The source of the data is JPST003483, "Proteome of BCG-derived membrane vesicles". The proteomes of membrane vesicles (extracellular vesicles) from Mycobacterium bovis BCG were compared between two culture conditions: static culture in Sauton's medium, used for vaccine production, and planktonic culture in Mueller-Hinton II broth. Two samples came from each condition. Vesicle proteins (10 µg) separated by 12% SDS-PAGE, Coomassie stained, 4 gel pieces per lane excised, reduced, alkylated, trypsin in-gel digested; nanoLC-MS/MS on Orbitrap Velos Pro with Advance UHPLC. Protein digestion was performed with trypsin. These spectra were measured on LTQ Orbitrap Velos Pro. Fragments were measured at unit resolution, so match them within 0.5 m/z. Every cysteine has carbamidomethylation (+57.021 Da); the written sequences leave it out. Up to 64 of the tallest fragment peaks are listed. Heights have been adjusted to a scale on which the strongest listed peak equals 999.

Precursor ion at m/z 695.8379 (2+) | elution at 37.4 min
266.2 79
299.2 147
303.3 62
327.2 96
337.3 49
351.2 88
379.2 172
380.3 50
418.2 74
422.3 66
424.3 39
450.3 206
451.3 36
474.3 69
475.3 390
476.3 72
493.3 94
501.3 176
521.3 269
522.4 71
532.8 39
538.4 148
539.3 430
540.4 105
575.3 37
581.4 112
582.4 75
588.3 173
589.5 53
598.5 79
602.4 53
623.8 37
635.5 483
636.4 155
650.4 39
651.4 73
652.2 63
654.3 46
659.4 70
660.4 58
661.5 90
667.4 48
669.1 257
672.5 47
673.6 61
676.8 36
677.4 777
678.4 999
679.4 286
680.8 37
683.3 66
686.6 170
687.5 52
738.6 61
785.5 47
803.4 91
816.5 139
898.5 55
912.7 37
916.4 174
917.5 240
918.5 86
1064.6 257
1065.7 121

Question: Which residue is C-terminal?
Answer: The residue is arginine (R).

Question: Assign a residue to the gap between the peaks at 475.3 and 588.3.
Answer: Between the peaks lies a gap of 113.0, matching leucine or isoleucine (L/I), for which the residue mass is 113.1.

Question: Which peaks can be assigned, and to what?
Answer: y3 303.3; y4 418.2; y5 475.3; y6 588.3; y7 2+ 351.2; y8 816.5; y9 917.5; y10 1064.6; y10 2+ 532.8; b2 327.2; b3 474.3; b4 575.3; b6 803.4; b7 916.4; y7-H2O 683.3; y9-H2O 2+ 450.3; b6-H2O 785.5; b7-H2O 898.5; a2 299.2; y5 isotope 476.3; y9 isotope 918.5; y10 isotope 1065.7

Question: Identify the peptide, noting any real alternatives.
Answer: YYFTDLLGDAGR (0.99)

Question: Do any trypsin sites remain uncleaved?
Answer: There are none.

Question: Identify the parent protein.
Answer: Polyprenol-phosphate-mannose-dependent alpha-(1-2)-phosphatidylinositol pentamannoside mannosyltransferase (pimE, P9WN01), residues 254 to 265.

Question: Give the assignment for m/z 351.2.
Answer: The m/z 351.2 peak is y7 2+, meaning the last 7 residues (LLGDAGR), charge 2+.

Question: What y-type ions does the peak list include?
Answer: y3, y4, y5, y6, y7, y8, y9 and y10.